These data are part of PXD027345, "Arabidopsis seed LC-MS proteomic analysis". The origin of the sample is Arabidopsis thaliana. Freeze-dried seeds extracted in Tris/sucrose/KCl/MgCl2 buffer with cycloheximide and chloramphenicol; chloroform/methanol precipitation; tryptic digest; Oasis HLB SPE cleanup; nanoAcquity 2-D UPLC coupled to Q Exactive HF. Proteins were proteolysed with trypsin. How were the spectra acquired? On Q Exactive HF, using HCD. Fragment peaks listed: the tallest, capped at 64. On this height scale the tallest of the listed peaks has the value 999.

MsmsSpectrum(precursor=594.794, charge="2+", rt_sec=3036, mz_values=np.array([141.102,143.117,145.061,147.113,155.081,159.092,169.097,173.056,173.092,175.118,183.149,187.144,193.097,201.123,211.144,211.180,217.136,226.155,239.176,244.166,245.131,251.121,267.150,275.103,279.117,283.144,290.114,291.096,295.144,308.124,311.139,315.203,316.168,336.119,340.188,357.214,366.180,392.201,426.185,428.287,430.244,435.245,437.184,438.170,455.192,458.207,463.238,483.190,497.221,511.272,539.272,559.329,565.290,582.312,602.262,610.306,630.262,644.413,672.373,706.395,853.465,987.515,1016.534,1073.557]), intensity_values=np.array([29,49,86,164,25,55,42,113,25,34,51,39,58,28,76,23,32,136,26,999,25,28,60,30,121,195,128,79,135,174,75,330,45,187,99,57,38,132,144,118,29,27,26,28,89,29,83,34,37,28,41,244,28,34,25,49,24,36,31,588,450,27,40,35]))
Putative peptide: N(+0.98)GYFFMLAPK, firm
PTMs: deamidation on N1
Molecular formula: C58H81N11O14S
Measured neutral mass: 1187.573 Da
Peak labels:
147.113,y(1) +K
244.166,y(2) +P
315.203,y(3) +A
428.287,y(4) +L
559.329,y(5) +M
706.395,y(6) +F
853.465,y(7) +F
1016.534,y(8) +Y
1073.557,y(9) +G
173.056,b(2) +N(+0.98)G
336.119,b(3) +Y
483.190,b(4) +F
630.262,b(5) +F
226.155,y(2)-18
145.061,a(2)
308.124,a(3)
455.192,a(4)
602.262,a(5)
141.102,internal AP-28
169.097,internal AP
217.136,internal ML-28
245.131,internal ML
251.121,internal FM-28
267.150,internal FF-28
279.117,internal FM
283.144,internal YF-28
295.144,internal FF
311.139,internal YF
316.168,internal MLA
392.201,internal FML
426.185,internal FFM
458.207,internal YFF
463.238,internal FMLA
539.272,internal FFML